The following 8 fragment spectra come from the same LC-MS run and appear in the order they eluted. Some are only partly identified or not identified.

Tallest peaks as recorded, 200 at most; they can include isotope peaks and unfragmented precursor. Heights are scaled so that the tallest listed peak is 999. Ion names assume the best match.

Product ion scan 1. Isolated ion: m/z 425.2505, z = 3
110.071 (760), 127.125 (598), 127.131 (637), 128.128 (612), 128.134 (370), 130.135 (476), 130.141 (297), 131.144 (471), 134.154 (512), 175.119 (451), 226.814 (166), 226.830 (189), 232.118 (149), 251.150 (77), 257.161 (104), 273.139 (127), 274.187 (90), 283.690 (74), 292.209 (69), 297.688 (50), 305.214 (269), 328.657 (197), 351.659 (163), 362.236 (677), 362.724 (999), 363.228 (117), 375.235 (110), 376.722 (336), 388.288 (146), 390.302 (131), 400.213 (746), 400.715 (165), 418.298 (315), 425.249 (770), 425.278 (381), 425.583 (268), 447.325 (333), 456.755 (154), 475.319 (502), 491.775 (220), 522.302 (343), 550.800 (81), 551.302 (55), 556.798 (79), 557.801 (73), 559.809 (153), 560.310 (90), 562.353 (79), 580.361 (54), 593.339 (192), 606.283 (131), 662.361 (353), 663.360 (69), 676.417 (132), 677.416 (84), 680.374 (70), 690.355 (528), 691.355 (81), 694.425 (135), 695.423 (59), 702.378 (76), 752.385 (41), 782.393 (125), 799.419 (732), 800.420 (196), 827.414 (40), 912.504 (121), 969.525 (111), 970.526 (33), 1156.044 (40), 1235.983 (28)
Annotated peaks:
mz,ion
175.119,y1 +R
274.187,y2 +V
375.235,y3 +T
522.302,y4 +F
593.339,y5 +A
662.361,y6 +S[-18.0106]
799.419,y7 +H
400.213,y7++
912.504,y8 +L
456.755,y8++
362.236,b1 +[+304.2071]-G
475.319,b2 +L
376.722,b5++ +HS[-18.0106]A
257.161,y2-NH3
782.393,y7-NH3
297.688,b3-H2O++
491.775,b7-H2O++
447.325,a2
425.249,p+++
251.150,LH internal
110.071,immonium H
305.214,intact tag
127.125,tag reporter
127.131,tag reporter
128.128,tag reporter
128.134,tag reporter
130.135,tag reporter
130.141,tag reporter
131.144,tag reporter
134.154,tag reporter
400.715,y7++ iso1
425.583,p+++ iso1
663.360,y6 iso1
800.420,y7 iso1
Best match: [+304.2071]-GLHS[-18.0106]AFTVR (prob. 90%)

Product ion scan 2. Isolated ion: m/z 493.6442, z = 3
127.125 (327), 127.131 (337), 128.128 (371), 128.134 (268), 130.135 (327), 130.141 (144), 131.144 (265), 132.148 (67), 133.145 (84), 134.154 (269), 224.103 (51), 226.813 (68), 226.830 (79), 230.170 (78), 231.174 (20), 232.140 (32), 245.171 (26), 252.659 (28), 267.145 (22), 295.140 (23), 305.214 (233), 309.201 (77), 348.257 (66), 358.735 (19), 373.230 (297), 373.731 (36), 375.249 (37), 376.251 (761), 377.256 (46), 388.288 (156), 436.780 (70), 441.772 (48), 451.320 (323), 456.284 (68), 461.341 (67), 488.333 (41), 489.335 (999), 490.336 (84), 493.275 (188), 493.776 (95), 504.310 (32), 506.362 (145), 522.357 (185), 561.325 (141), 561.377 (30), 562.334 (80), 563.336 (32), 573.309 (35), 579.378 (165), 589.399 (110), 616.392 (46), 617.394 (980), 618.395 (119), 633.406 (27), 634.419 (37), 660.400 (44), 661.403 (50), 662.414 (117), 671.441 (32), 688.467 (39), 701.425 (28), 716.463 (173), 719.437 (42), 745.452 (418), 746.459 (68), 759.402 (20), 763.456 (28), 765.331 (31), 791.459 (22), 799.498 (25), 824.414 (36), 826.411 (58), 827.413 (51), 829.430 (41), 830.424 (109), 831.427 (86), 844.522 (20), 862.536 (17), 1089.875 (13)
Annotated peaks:
mz,ion
451.320,y1 +K[+304.2071]
522.357,y2 +A
579.378,y3 +G
662.414,y4 +T[-18.0106]
763.456,y5 +T
862.536,y6 +V
376.251,b1 +[+304.2071]-A
489.335,b2 +I
617.394,b3 +Q
716.463,b4 +V
745.452,y5-H2O
373.230,y5-H2O++
844.522,y6-H2O
799.498,b5-H2O
348.257,a1
461.341,a2
589.399,a3
688.467,a4
305.214,intact tag
127.125,tag reporter
127.131,tag reporter
128.128,tag reporter
128.134,tag reporter
130.135,tag reporter
130.141,tag reporter
131.144,tag reporter
132.148,tag reporter
133.145,tag reporter
134.154,tag reporter
373.731,y5-H2O++ iso1
377.256,b1 iso1
490.336,b2 iso1
618.395,b3 iso1
746.459,y5-H2O iso1
Best match: [+304.2071]-AIQVTT[-18.0106]GAK[+304.2071] (prob. 70%); else [+304.2071]-AIQVT[-18.0106]TGAK[+304.2071] (prob. 20%)
These differ only in where the modification sits.

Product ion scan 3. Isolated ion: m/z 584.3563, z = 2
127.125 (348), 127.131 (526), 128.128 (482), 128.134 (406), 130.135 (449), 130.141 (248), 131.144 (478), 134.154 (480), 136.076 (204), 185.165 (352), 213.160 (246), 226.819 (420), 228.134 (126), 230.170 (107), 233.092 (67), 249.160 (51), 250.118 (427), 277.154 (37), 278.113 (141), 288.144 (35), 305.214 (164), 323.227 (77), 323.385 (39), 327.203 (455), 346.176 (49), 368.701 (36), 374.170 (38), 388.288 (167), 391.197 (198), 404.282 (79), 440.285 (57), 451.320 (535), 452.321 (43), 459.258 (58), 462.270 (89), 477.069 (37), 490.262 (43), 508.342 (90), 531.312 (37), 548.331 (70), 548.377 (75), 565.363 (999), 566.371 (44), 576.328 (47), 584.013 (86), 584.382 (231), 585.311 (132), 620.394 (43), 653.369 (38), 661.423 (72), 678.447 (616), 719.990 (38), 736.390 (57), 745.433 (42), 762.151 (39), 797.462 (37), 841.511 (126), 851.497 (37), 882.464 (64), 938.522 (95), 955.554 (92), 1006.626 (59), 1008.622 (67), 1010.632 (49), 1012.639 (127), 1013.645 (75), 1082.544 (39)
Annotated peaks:
mz,ion
451.320,y1 +K[+304.2071]
565.363,y2 +N
678.447,y3 +L
841.511,y4 +Y
955.554,y5 +N
213.160,b2 +VI
327.203,b3 +N
490.262,b4 +Y
548.331,y2-NH3
661.423,y3-NH3
938.522,y5-NH3
185.165,a2
462.270,a4
228.134,IN internal
249.160,YL-CO internal
250.118,NY-CO internal
277.154,YL internal
278.113,NY internal
391.197,INY internal
136.076,immonium Y
305.214,intact tag
127.125,tag reporter
127.131,tag reporter
128.128,tag reporter
128.134,tag reporter
130.135,tag reporter
130.141,tag reporter
131.144,tag reporter
134.154,tag reporter
452.321,y1 iso1
566.371,y2 iso1
Best match: VINYLNK[+304.2071] (prob. 98%)

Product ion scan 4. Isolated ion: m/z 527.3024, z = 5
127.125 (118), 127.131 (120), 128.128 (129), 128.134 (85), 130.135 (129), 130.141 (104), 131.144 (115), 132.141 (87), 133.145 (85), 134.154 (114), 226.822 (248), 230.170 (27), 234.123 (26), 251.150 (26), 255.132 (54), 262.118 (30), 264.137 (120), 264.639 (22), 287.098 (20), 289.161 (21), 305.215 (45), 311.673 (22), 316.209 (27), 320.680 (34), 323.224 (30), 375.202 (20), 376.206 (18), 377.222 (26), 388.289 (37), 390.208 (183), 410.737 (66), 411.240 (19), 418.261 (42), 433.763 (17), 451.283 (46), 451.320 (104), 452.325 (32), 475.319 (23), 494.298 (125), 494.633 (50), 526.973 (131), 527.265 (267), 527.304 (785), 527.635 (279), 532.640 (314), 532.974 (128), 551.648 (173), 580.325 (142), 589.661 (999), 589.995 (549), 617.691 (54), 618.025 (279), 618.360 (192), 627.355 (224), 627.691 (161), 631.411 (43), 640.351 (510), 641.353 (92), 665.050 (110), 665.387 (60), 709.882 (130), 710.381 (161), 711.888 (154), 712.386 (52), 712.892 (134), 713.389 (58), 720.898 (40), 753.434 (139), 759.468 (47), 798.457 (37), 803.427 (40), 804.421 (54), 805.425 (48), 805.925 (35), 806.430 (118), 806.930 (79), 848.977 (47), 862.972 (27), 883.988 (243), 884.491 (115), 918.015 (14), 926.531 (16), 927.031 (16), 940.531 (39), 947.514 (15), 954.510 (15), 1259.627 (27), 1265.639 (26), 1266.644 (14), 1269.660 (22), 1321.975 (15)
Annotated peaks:
mz,ion
289.161,y2 +NR
390.208,y3 +T
264.137,y4++ +H
640.351,y5 +L
320.680,y5++
753.434,y6 +I
377.222,y6++
433.763,y7++ +I
410.737,b4++
418.261,b5+++ +K[+304.2071]
451.283,b6+++ +V
494.298,b7+++ +E
798.457,b8++ +N[+0.9840]
532.640,b8+++
551.648,b9+++ +G
883.988,b10++ +N
589.661,b10+++
940.531,b11++ +I
627.355,b11+++
665.050,b12+++ +I
255.132,y4-H2O++
311.673,y5-H2O++
527.304,p^5
251.150,LH internal
287.098,N[+0.9840]GN internal
305.215,intact tag
127.125,tag reporter
127.131,tag reporter
128.128,tag reporter
128.134,tag reporter
130.135,tag reporter
130.141,tag reporter
131.144,tag reporter
132.141,tag reporter
133.145,tag reporter
134.154,tag reporter
264.639,y4++ iso1
411.240,b4++ iso1
494.633,b7+++ iso1
532.974,b8+++ iso1
589.995,b10+++ iso1
627.691,b11+++ iso1
641.353,y5 iso1
665.387,b12+++ iso1
884.491,b10++ iso1
Best match: [+304.2071]-RLMDK[+304.2071]VEN[+0.9840]GNIILHTNR (prob. 90%)

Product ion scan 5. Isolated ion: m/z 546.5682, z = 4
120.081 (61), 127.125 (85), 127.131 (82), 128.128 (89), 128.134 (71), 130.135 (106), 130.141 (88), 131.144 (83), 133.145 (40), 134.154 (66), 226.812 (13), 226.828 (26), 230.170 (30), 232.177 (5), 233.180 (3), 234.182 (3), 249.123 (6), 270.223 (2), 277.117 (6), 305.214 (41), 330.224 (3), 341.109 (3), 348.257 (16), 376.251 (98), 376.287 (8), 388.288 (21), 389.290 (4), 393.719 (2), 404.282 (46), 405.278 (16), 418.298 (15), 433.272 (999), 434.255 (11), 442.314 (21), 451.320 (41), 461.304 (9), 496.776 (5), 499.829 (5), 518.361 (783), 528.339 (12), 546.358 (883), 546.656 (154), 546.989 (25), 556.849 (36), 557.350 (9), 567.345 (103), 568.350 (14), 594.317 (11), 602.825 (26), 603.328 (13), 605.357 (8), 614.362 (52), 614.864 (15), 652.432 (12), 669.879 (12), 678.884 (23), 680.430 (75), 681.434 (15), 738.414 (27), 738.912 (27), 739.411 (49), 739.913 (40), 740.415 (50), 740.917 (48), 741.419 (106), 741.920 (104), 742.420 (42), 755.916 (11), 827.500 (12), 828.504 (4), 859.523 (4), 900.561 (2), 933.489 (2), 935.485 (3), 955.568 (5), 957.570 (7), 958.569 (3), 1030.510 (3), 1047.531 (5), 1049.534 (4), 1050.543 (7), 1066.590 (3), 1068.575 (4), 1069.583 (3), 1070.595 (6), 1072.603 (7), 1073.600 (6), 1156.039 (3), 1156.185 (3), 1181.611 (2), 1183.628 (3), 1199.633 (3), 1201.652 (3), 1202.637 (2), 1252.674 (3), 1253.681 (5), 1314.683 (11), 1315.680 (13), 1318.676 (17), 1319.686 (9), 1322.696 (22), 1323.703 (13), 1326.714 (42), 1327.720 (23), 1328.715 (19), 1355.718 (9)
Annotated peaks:
mz,ion
451.320,y1 +K[+304.2071]
442.314,y2++ +K[+304.2071]
499.829,y3++ +D
528.339,y4++ +G
556.849,y5++ +G
614.362,y6++ +N[+0.9840]
678.884,y7++ +E
404.282,b1 +[+304.2071]-V
567.345,b2 +Y
680.430,b3 +I
827.500,b4 +F
605.357,y6-H2O++
669.879,y7-H2O++
376.287,a1
652.432,a3
120.081,immonium F
305.214,intact tag
127.125,tag reporter
127.131,tag reporter
128.128,tag reporter
128.134,tag reporter
130.135,tag reporter
130.141,tag reporter
131.144,tag reporter
133.145,tag reporter
134.154,tag reporter
557.350,y5++ iso1
568.350,b2 iso1
614.864,y6++ iso1
681.434,b3 iso1
828.504,b4 iso1
Best match: [+304.2071]-VYIFEN[+0.9840]GGDK[+304.2071]K[+304.2071] (prob. 90%)

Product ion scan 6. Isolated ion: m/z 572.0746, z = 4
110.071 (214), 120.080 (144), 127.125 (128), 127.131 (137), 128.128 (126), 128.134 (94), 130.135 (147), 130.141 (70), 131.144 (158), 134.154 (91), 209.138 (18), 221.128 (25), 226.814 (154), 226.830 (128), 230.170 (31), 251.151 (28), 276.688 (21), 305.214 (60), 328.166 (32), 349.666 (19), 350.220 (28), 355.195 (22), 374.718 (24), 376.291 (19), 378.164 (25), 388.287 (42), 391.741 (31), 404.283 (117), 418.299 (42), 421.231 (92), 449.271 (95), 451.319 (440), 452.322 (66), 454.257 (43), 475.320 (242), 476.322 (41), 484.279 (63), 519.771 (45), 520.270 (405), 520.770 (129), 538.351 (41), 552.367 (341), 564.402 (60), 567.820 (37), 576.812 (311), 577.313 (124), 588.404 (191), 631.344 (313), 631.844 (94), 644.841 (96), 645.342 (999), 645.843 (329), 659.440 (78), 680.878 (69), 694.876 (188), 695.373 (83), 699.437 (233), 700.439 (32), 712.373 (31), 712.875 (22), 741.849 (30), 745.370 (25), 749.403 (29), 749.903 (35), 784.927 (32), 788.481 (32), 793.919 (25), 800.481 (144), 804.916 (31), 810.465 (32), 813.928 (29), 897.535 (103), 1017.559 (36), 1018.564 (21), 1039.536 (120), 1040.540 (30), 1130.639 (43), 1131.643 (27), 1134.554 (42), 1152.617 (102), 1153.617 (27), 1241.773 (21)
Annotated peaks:
mz,ion
451.319,y1 +K[+304.2071]
552.367,y2 +T
276.688,y2++
699.437,y3 +F
350.220,y3++
800.481,y4 +T
897.535,y5 +P
449.271,y5++
749.403,y10++
813.928,y11++ +E
404.283,b1 +[+304.2071]-V
475.320,b2 +A
588.404,b3 +L
659.440,b4 +A
788.481,b5 +E
1039.536,b7 +ND[+21.9819]
1152.617,b8 +L
645.342,b9++ +H
694.876,b10++ +V
793.919,b12++ +PT
391.741,y4-H2O++
804.916,y11-H2O++
784.927,b12-H2O++
376.291,a1
567.820,p-NH3++++
251.151,LH internal
110.071,immonium H
120.080,immonium F
305.214,intact tag
127.125,tag reporter
127.131,tag reporter
128.128,tag reporter
128.134,tag reporter
130.135,tag reporter
130.141,tag reporter
131.144,tag reporter
134.154,tag reporter
452.322,y1 iso1
476.322,b2 iso1
645.843,b9++ iso1
695.373,b10++ iso1
700.439,y3 iso1
749.903,y10++ iso1
1040.540,b7 iso1
1153.617,b8 iso1
Best match: [+304.2071]-VALAENDLHVPTFTK[+304.2071] with a sodium ion in place of a proton (+21.982 Da); the site is not settled (prob. 90%)

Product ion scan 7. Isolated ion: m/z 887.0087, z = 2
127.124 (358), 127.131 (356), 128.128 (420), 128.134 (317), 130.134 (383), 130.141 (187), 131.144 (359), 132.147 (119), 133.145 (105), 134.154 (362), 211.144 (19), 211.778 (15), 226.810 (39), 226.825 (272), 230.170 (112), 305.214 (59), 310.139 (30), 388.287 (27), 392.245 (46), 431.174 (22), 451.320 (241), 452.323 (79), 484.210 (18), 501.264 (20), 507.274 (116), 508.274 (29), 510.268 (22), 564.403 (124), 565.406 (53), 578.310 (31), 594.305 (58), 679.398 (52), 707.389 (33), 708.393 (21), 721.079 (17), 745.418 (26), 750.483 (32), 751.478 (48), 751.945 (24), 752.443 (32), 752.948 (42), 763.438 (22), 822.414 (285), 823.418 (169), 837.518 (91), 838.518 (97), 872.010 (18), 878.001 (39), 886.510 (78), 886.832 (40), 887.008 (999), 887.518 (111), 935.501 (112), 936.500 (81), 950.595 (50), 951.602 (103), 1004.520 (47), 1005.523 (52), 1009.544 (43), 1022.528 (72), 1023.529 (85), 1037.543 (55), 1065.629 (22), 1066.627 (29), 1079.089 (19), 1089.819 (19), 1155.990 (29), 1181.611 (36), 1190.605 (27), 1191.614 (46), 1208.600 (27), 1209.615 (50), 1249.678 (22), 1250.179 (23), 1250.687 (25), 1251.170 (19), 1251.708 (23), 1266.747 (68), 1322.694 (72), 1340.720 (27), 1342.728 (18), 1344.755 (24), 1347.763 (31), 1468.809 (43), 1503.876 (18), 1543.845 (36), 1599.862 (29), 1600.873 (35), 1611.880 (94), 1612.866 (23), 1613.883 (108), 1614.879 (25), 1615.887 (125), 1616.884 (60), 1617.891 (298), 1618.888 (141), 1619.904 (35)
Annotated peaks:
mz,ion
451.320,y1 +K[+304.2071]
564.403,y2 +L
750.483,y3 +W
837.518,y4 +S
950.595,y5 +I
1065.629,y6 +D
392.245,b1 +[+304.2071]-S
507.274,b2 +D
594.305,b3 +S
707.389,b4 +L
822.414,b5 +D
935.501,b6 +I
1022.528,b7 +S
1208.600,b8 +W
1004.520,b7-H2O
1190.605,b8-H2O
679.398,a4
878.001,p-NH3++
886.510,p++
431.174,DSLD internal
305.214,intact tag
127.124,tag reporter
127.131,tag reporter
128.128,tag reporter
128.134,tag reporter
130.134,tag reporter
130.141,tag reporter
131.144,tag reporter
132.147,tag reporter
133.145,tag reporter
134.154,tag reporter
452.323,y1 iso1
508.274,b2 iso1
565.406,y2 iso1
708.393,b4 iso1
823.418,b5 iso1
838.518,y4 iso1
887.008,p++ iso1
936.500,b6 iso1
951.602,y5 iso1
1005.523,b7-H2O iso1
1023.529,b7 iso1
1066.627,y6 iso1
1191.614,b8-H2O iso1
Best match: [+304.2071]-SDSLDISWLK[+304.2071] as its M+1 isotope (prob. 99%)

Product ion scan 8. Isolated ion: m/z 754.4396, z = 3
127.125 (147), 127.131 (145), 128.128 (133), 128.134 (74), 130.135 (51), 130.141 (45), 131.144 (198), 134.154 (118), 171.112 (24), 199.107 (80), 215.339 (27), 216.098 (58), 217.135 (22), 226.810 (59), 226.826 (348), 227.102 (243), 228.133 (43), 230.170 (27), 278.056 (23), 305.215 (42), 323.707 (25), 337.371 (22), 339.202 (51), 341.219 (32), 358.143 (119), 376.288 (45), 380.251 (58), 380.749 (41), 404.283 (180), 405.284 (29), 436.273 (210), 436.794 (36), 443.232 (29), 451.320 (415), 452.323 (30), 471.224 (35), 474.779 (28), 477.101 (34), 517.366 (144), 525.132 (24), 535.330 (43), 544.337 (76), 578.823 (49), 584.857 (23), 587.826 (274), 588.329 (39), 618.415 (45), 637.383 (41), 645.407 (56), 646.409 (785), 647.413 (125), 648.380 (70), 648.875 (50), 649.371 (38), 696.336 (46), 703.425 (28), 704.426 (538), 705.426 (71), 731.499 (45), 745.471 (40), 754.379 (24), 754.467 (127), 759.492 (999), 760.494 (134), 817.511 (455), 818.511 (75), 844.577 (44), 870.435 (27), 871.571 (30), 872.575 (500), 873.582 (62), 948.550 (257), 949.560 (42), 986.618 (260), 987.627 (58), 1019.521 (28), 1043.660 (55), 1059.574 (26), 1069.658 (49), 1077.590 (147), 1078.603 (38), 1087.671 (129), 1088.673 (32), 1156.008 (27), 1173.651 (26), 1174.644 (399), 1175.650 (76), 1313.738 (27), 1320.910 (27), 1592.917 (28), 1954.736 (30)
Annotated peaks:
mz,ion
451.320,y1 +K[+304.2071]
704.426,y4 +N[-17.0265]GV
817.511,y5 +L
948.550,y6 +M
474.779,y6++
1077.590,y7 +E
1174.644,y8 +P
587.826,y8++
404.283,b1 +[+304.2071]-V
517.366,b2 +L
646.409,b3 +E
759.492,b4 +L
872.575,b5 +I
986.618,b6 +N
1087.671,b7 +T
1059.574,y7-H2O
578.823,y8-H2O++
1069.658,b7-H2O
376.288,a1
618.415,a3
731.499,a4
844.577,a5
171.112,TP-CO internal
199.107,TP internal
216.098,NT internal
227.102,PE internal
228.133,IN internal
341.219,LIN internal
358.143,PEM internal
471.224,PEML internal
305.215,intact tag
127.125,tag reporter
127.131,tag reporter
128.128,tag reporter
128.134,tag reporter
130.135,tag reporter
130.141,tag reporter
131.144,tag reporter
134.154,tag reporter
405.284,b1 iso1
452.323,y1 iso1
588.329,y8++ iso1
647.413,b3 iso1
705.426,y4 iso1
760.494,b4 iso1
818.511,y5 iso1
873.582,b5 iso1
949.560,y6 iso1
987.627,b6 iso1
1078.603,y7 iso1
1088.673,b7 iso1
1175.650,y8 iso1
Best match: [+304.2071]-VLELINTPEMLN[-17.0265]GVK[+304.2071] (prob. 70%)

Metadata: The digestion used trypsin. Instrument of acquisition: Orbitrap Fusion Lumos.